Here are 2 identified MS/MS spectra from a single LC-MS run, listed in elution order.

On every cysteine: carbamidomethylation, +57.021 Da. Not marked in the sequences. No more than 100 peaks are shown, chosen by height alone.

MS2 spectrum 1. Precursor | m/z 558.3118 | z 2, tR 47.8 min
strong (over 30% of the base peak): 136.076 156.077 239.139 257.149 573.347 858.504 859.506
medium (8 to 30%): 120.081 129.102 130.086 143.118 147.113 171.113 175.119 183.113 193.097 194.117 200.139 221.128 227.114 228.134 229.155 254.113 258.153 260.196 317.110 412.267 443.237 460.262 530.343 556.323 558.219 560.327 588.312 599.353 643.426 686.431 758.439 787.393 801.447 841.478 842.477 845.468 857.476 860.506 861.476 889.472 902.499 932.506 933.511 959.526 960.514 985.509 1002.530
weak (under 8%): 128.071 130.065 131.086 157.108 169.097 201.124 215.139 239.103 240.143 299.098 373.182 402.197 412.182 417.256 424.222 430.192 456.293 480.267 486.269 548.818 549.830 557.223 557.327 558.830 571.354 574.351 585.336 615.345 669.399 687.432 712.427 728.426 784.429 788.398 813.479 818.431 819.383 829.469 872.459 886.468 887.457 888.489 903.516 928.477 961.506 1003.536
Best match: LGGSDILNK[+43.0058]R
Conf.: high
Other possibilities: none close
Theoretical neutral mass: 1114.6095 Da; Error: -0.4 ppm
Matched peaks: 143.118 a_2, 157.108 y_1-H2O, 171.113 b_2, 175.119 y_1, 200.139 a_3, 228.134 b_3, 317.110 internal-GGSD, 402.197 a_5, 412.182 b_5-H2O, 430.192 b_5, 443.237 y_3-NH3, 460.262 y_3, 556.323 y_4-NH3, 557.327 y_4-NH3 13C, 573.347 y_4, 574.351 y_4 13C, 669.399 y_5-NH3, 686.431 y_5, 687.432 y_5 13C, 784.429 y_6-NH3, 888.489 y_7, 928.477 y_8-NH3, 985.509 y_9-NH3, 1002.530 y_9, 1003.536 y_9 13C

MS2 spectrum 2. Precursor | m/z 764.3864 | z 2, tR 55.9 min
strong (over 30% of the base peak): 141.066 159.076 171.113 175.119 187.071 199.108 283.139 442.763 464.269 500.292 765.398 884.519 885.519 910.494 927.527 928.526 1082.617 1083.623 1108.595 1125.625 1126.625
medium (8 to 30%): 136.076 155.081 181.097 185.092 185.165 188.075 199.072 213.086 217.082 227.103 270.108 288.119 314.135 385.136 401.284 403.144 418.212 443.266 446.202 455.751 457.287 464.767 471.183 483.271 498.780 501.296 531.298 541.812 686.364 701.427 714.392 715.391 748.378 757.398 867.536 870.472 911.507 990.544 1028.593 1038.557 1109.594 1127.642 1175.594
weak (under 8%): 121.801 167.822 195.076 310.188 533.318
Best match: GETDPTPEEK[+43.0058]LLR
Conf.: high
Other possibilities: none close
Theoretical neutral mass: 1526.7577 Da; Error: +0.4 ppm
Matched peaks: 159.076 a_2, 171.113 internal-PT-CO, 175.119 y_1, 181.097 internal-PT-H2O, 185.092 internal-DP-CO, 187.071 b_2, 188.075 b_2 13C, 199.072 internal-TD-H2O, 199.108 internal-PT, 213.086 internal-DP, 217.082 internal-TD, 227.103 internal-PE, 270.108 b_3-H2O, 288.119 b_3, 314.135 internal-TDP, 385.136 b_4-H2O, 401.284 y_3, 403.144 b_4, 455.751 y_7-NH3^2, 464.269 y_7^2, 464.767 y_7^2 13C, 701.427 y_5, 910.494 y_7-NH3, 927.527 y_7, 928.526 y_7 13C, 1108.595 y_9-NH3, 1109.594 y_9-NH3 13C, 1125.625 y_9, 1126.625 y_9 13C

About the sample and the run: Peptides were generated by digestion with trypsin.